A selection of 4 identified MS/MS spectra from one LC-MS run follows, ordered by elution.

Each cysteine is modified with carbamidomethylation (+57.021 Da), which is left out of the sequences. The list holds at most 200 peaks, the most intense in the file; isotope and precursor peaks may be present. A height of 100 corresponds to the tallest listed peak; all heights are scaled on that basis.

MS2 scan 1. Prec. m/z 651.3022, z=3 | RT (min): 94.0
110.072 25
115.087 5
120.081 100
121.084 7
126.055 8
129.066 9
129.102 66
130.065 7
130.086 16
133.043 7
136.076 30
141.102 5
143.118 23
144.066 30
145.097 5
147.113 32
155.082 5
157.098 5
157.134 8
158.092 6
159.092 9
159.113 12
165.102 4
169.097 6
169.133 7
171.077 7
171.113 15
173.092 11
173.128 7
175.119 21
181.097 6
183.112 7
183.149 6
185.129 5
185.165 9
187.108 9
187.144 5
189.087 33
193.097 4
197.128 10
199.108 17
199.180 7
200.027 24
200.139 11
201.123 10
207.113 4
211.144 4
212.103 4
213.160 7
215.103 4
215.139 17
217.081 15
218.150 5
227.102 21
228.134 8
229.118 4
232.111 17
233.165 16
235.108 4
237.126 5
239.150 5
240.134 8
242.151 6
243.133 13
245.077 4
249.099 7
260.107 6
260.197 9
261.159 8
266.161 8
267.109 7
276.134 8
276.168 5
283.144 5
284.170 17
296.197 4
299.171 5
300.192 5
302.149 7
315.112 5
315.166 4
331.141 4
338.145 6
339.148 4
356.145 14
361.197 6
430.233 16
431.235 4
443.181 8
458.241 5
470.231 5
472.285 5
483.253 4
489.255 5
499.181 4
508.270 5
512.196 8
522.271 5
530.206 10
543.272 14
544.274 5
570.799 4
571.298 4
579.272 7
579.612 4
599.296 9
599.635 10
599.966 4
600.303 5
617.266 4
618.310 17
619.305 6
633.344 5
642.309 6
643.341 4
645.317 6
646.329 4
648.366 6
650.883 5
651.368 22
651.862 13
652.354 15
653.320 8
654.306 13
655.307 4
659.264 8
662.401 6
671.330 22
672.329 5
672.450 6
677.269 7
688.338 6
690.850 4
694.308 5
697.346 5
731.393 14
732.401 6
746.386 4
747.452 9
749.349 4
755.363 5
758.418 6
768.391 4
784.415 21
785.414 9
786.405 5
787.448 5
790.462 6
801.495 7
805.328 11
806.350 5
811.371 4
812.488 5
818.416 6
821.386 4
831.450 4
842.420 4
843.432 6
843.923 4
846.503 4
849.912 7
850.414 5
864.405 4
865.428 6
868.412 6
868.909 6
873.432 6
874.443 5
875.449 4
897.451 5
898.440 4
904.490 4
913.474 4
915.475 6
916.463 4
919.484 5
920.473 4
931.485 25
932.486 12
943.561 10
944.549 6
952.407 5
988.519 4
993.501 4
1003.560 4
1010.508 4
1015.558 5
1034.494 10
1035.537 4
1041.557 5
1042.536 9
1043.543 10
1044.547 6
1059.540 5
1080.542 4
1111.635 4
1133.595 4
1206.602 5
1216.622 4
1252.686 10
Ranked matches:
* DTPEESSFQFLQCVHK (prob. 0.99)
Chemical formula: C85H126N22O29S | Theoretical neutral mass: 1950.8782 Da | Precursor error: +3.4 ppm | Matched intensity: 30% | Residues the ladder does not order: D1-T2, P3-E4, E5-S7, C13-V14
Annotated peaks: immonium H = 110.072 | immonium F = 120.081 | immonium F 13C = 121.084 | y1-H2O+ = 129.102 | y1-NH3+ = 130.086 | immonium C(cam) = 133.043 | y1+ = 147.113 | a2+ = 189.087 | b2+ = 217.081 | y2-H2O+ = 266.161 | y2+ = 284.170 | PEE internal = 356.145 | b4+ = 443.181 | y4+ = 543.272 | y4+ 13C = 544.274 | y14+++ = 579.272 | y14+++ 13C = 579.612 | y5-NH3+ = 654.306 | y5-NH3+ 13C = 655.307 | y5+ = 671.330 | y5+ 13C = 672.329 | y12++ = 755.363 | y6+ = 784.415 | y6+ 13C = 785.414 | y13-NH3++ = 811.371 | y14++ = 868.412 | y14++ 13C = 868.909 | y7+ = 931.485 | y7+ 13C = 932.486 | y8+ = 1059.540 | y9+ = 1206.602

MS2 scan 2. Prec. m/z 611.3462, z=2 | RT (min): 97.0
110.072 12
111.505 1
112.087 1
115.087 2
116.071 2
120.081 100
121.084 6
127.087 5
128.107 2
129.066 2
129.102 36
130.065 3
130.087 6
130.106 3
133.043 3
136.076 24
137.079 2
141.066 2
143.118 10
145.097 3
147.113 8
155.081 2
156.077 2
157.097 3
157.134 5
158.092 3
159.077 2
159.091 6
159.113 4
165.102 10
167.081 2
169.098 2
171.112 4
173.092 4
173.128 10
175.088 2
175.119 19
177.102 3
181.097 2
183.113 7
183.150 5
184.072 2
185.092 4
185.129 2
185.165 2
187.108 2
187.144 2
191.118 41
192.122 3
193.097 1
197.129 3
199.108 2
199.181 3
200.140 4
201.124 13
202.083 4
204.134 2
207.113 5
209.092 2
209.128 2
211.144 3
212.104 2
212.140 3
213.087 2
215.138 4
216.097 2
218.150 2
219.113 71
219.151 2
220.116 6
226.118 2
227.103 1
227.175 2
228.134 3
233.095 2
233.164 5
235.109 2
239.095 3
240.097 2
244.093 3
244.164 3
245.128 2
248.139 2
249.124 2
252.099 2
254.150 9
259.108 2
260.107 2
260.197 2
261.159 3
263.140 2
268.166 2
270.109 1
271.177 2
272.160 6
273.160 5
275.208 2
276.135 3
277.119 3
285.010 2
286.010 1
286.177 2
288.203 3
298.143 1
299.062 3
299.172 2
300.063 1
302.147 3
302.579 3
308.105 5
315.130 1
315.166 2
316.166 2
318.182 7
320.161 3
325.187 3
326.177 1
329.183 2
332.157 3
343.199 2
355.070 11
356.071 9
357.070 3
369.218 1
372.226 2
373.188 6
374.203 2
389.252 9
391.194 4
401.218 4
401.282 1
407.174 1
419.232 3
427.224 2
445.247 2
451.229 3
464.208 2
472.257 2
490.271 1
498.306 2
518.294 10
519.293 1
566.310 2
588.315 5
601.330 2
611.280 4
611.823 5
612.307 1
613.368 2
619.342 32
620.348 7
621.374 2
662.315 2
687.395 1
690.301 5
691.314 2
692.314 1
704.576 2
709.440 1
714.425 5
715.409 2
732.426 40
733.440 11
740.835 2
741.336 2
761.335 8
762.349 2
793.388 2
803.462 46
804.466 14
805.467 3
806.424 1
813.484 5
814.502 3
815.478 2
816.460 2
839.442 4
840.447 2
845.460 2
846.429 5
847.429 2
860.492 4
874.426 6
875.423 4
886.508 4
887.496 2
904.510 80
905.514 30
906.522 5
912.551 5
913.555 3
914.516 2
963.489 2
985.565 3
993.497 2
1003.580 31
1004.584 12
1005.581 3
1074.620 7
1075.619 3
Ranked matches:
* FAVTALTETLR (prob. 0.99)
Chemical formula: C55H92N14O17 | Theoretical neutral mass: 1220.6765 Da | Precursor error: +1.1 ppm | Matched intensity: 59% | Residues the ladder does not order: none
Annotated peaks: immonium R-NH3 = 112.087 | immonium F = 120.081 | immonium F 13C = 121.084 | AV-CO internal = 143.118 | TA-CO internal = 145.097 | TA-H2O internal = 155.081 | AL-CO internal = 157.134 | y1-NH3+ = 158.092 | AV internal = 171.112 | TA internal = 173.092 | VT-CO internal = 173.128 | y1+ = 175.119 | VT-H2O internal = 183.113 | AL internal = 185.129 | LT-CO internal = 187.144 | a2+ = 191.118 | a2+ 13C = 192.122 | LT-H2O internal = 197.129 | VT internal = 201.124 | LT internal = 215.138 | b2+ = 219.113 | b2+ 13C = 220.116 | AVT-H2O internal = 254.150 | TAL-H2O internal = 268.166 | y2-NH3+ = 271.177 | AVT internal = 272.160 | TAL internal = 286.177 | y2+ = 288.203 | b3+ = 318.182 | AVTA internal = 343.199 | y3-NH3+ = 372.226 | y3+ = 389.252 | b4-H2O+ = 401.218 | b4+ = 419.232 | b5-H2O+ = 472.257 | b5+ = 490.271 | y4+ = 518.294 | y4+ 13C = 519.293 | y5-H2O+ = 601.330 | y5+ = 619.342 | y5+ 13C = 620.348 | y6+ = 732.426 | y7+ = 803.462 | y7+ 13C = 804.466 | y7+ 13C2 = 805.467 | y8-H2O+ = 886.508 | y8+ = 904.510 | y8+ 13C = 905.514 | y8+ 13C2 = 906.522 | y9-H2O+ = 985.565 | y9+ = 1003.580 | y9+ 13C = 1004.584 | y9+ 13C2 = 1005.581 | y10+ = 1074.620 | y10+ 13C = 1075.619

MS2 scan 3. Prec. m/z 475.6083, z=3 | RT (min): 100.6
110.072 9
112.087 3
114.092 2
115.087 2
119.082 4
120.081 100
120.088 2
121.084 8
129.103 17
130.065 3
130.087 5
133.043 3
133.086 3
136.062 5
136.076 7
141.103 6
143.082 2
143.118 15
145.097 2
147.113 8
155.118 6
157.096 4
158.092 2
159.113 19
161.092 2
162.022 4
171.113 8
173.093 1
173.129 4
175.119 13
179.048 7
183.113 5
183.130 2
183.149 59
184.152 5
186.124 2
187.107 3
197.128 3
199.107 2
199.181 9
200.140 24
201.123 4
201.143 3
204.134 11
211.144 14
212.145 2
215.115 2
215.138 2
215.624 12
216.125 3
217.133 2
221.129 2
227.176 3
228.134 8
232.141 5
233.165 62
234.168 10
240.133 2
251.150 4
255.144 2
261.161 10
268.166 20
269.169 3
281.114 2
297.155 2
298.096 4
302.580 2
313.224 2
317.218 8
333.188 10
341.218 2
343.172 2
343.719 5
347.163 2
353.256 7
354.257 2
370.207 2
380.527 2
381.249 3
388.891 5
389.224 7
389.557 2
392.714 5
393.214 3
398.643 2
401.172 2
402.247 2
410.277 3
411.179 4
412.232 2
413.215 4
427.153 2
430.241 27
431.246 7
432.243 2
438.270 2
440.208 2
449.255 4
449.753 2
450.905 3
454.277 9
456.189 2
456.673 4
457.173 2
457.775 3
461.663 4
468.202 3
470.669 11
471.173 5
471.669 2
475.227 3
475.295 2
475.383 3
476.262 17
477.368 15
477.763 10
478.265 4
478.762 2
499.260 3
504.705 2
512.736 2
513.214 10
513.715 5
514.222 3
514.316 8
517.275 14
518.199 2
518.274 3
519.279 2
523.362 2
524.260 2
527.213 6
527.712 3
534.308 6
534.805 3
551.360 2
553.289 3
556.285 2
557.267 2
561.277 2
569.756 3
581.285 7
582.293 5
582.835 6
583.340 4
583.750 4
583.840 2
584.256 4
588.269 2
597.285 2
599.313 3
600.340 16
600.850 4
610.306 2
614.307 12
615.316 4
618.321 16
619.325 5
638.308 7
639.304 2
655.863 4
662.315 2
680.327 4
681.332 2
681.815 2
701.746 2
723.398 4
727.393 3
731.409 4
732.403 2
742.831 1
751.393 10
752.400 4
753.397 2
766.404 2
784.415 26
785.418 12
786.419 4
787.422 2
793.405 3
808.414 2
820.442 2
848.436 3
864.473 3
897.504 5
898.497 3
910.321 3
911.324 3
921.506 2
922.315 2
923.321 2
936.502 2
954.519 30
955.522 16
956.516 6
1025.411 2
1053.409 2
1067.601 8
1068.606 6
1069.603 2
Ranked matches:
* FLPLGLGLCHLGK (prob. 0.99)
Chemical formula: C67H109N17O15S | Theoretical neutral mass: 1423.8010 Da | Precursor error: +1.5 ppm | Matched intensity: 44% | Residues the ladder does not order: F1-L2
Annotated peaks: immonium H = 110.072 | immonium F = 120.081 | immonium F 13C = 121.084 | y1-H2O+ = 129.103 | y1-NH3+ = 130.087 | immonium C(cam) = 133.043 | y1+ = 147.113 | y3++ = 159.113 | y2-H2O+ = 186.124 | y2-NH3+ = 187.107 | y2+ = 204.134 | GLG internal = 228.134 | a2+ = 233.165 | a2+ 13C = 234.168 | b2+ = 261.161 | PLG internal = 268.166 | PLG internal 13C = 269.169 | y3+ = 317.218 | LGLG internal = 341.218 | LPLG internal = 381.249 | y11+++ = 388.891 | y11+++ 13C = 389.224 | y11+++ 13C2 = 389.557 | y7++ = 392.714 | y7++ 13C = 393.214 | LCH internal = 411.179 | PLGLG internal = 438.270 | y8++ = 449.255 | y8++ 13C = 449.753 | y4+ = 454.277 | GLCH internal = 468.202 | y9++ = 477.763 | y9++ 13C = 478.265 | y9++ 13C2 = 478.762 | y10++ = 534.308 | y10++ 13C = 534.805 | y11++ = 582.835 | y11++ 13C = 583.340 | y11++ 13C2 = 583.840 | y5-NH3+ = 597.285 | y5+ = 614.307 | y5+ 13C = 615.316 | y6+ = 727.393 | y7+ = 784.415 | y7+ 13C = 785.418 | y7+ 13C2 = 786.419 | y7+ 13C3 = 787.422 | y8+ = 897.504 | y9+ = 954.519 | y9+ 13C = 955.522 | y10+ = 1067.601 | y10+ 13C = 1068.606 | y10+ 13C2 = 1069.603

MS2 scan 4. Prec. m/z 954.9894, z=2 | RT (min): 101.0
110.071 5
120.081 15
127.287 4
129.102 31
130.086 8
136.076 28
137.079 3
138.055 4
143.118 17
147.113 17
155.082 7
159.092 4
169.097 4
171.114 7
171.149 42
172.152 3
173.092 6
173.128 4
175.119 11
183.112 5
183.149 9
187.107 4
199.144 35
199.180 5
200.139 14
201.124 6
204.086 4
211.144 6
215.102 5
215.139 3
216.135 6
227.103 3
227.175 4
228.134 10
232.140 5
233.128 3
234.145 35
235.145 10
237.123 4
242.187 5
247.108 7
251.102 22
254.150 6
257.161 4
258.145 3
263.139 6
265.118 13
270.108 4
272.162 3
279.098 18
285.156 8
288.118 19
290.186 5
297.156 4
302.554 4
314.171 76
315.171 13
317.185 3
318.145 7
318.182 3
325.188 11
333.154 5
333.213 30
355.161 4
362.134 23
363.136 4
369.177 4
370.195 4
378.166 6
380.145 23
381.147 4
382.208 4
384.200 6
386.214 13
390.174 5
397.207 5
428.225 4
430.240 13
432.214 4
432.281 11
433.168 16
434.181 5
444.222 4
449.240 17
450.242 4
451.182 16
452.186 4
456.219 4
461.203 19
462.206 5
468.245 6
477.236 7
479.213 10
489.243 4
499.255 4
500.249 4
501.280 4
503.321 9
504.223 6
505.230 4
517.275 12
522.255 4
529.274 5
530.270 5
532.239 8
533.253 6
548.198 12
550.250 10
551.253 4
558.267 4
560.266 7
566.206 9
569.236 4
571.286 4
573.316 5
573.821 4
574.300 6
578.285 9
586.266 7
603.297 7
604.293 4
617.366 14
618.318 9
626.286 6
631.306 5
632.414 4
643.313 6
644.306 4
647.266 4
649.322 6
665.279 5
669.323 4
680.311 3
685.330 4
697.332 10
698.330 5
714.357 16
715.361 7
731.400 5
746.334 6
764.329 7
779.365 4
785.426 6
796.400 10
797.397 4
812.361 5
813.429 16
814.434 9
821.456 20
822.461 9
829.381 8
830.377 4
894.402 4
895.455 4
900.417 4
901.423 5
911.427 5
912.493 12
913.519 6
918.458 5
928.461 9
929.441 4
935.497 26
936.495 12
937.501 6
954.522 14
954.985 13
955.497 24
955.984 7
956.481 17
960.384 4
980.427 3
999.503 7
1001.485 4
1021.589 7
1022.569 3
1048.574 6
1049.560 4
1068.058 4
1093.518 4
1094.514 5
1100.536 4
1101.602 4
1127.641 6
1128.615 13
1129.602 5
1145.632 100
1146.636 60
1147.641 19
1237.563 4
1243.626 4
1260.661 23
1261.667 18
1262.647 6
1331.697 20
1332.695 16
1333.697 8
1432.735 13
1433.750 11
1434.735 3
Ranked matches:
* VVDYTADPINGFNAVVSK (prob. 0.99)
Chemical formula: C86H133N21O28 | Theoretical neutral mass: 1907.9629 Da | Precursor error: +0.7 ppm | Matched intensity: 61% | Residues the ladder does not order: G11-F12
Annotated peaks: immonium F = 120.081 | y1-H2O+ = 129.102 | y1-NH3+ = 130.086 | immonium Y = 136.076 | immonium Y 13C = 137.079 | AV-CO internal = 143.118 | y1+ = 147.113 | TA-H2O internal = 155.082 | VS-H2O internal = 169.097 | AV internal = 171.114 | a2+ = 171.149 | a2+ 13C = 172.152 | TA internal = 173.092 | PI-CO internal = 183.149 | VS internal = 187.107 | b2+ = 199.144 | IN-CO internal = 200.139 | PI internal = 211.144 | VD internal = 215.102 | y2-H2O+ = 216.135 | IN internal = 228.134 | y2+ = 234.145 | YT-CO internal = 237.123 | YT-H2O internal = 247.108 | DY-CO internal = 251.102 | YT internal = 265.118 | TAD-H2O internal = 270.108 | DY internal = 279.098 | ING internal = 285.156 | TAD internal = 288.118 | b3+ = 314.171 | b3+ 13C = 315.171 | PIN internal = 325.188 | FNA internal = 333.154 | y3+ = 333.213 | DYT-H2O internal = 362.134 | DYT-H2O internal 13C = 363.136 | VDY internal = 378.166 | DYT internal = 380.145 | DYT internal 13C = 381.147 | PING internal = 382.208 | GFNA internal = 390.174 | ADPI internal = 397.207 | y4+ = 432.281 | a4+ = 449.240 | a4+ 13C = 450.242 | DYTA internal = 451.182 | DYTA internal 13C = 452.186 | y9++ = 468.245 | b4+ = 477.236 | VDYT internal = 479.213 | y5+ = 503.321 | PINGF internal = 529.274 | b5-H2O+ = 560.266 | y11++ = 573.316 | y11++ 13C = 573.821 | b5+ = 578.285 | y6+ = 617.366 | b6-H2O+ = 631.306 | b6+ = 649.322 | b7-H2O+ = 746.334 | y8+ = 821.456 | y8+ 13C = 822.461 | y9-NH3+ = 918.458 | y9+ = 935.497 | y9+ 13C = 936.495 | y9+ 13C2 = 937.501 | parent++ = 954.985 | y10+ = 1048.574 | y11-NH3+ = 1128.615 | y11+ = 1145.632 | y11+ 13C = 1146.636 | y11+ 13C2 = 1147.641 | y12-NH3+ = 1243.626 | y12+ = 1260.661 | y12+ 13C = 1261.667 | y13+ = 1331.697 | y13+ 13C = 1332.695 | y13+ 13C2 = 1333.697 | y14+ = 1432.735 | y14+ 13C = 1433.750

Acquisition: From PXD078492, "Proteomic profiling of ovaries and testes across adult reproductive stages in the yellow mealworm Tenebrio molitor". The biological material was derived from Tenebrio molitor. The study profiles the proteomes of adult yellow mealworm gonads to follow reproductive ageing. Ovaries and testes were taken from one eclosion cohort at 1, 20 and 50 days after eclosion: newly emerged adults, peak oviposition and post-peak. Conditions of this sample: material: ovary; time: 1 days post-eclosion. Enzyme used for proteolysis: trypsin. MS/MS on Q Exactive HF, fragmentation by HCD.